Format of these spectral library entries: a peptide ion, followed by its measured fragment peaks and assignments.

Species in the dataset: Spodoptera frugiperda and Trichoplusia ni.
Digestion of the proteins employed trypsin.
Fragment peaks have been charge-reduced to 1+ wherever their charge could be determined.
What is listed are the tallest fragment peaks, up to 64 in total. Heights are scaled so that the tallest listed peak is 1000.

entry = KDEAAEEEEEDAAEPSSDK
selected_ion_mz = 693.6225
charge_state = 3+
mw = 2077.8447
mz, INTENSITY, ion
129.102, 224, y1-H2O
130.050, 55, 
130.086, 55, y1-NH3
143.081, 47, internal AA
147.113, 107, y1
159.076, 46, internal DA-CO
173.092, 51, internal EA-CO
185.092, 46, internal PS
187.071, 61, internal DA
197.128, 54, 
201.087, 132, internal EA
209.092, 36, 
213.087, 55, 
215.139, 63, 
226.118, 50, b2-H2O
227.066, 67, internal DE-H2O
231.097, 47, internal EE-CO
240.134, 35, 
241.082, 297, internal EE-H2O
244.129, 107, b2
245.077, 120, internal DE
258.145, 70, 
259.092, 218, internal EE
262.139, 89, y2
272.124, 57, internal EAA
276.155, 67, 
298.104, 43, internal DEA-H2O
315.166, 43, 
316.114, 66, internal DEA
337.187, 45, 
349.171, 147, y3
352.113, 65, 
355.160, 69, b3-H2O
356.108, 87, internal EED-H2O
369.139, 47, 
370.123, 81, internal EEE-H2O
373.171, 66, b3
374.119, 39, internal EED
387.150, 200, internal DEAA
388.134, 55, internal EEE
405.161, 45, 
426.197, 35, b4-H2O
436.203, 129, y4
444.208, 80, b4
497.235, 57, b5-H2O
506.190, 35, 
515.245, 209, b5
533.256, 1000, y5
617.792, 41, 
626.277, 56, b6-H2O
644.289, 329, b6
662.298, 146, y6
733.334, 270, y7
755.320, 49, b7-H2O
773.329, 164, b7
804.371, 139, y8
884.361, 47, b8-H2O
902.372, 183, b8
919.399, 163, y9
1013.402, 35, b9-H2O
1031.415, 124, b9
1048.440, 64, y10
1275.483, 74, b11
1478.647, 44, 
//
Reliability: 0.99